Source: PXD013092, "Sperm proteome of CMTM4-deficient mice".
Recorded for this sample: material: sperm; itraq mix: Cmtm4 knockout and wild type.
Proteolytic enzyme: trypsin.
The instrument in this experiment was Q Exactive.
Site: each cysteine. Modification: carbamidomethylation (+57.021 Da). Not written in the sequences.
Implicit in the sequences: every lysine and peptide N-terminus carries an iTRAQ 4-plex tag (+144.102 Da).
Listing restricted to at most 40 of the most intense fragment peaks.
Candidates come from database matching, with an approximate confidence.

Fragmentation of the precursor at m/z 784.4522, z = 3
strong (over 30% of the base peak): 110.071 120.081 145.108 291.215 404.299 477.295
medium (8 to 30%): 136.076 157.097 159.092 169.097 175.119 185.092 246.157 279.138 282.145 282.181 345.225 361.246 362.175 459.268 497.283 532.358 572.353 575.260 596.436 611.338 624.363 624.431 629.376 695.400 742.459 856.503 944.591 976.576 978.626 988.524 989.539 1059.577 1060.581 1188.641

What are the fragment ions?
- y1, 291.215
- y2, 404.299
- y4, 532.358
- y8, 944.591
- b1, 246.157
- b2, 345.225
- b3, 459.268
- b4, 572.353
- b5, 629.376
- b6, 742.459
- b7, 856.503
- b8 2+, 497.283
- b10 2+, 611.338
- imm(H), 110.071
- intact tag, 145.108

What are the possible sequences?
  TVNLGLNHLDSVPTTLGALK - high, 99%

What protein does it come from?
Leucine-rich repeat-containing protein 18 (Lrrc18, Q9CQ07), residues 125 to 144.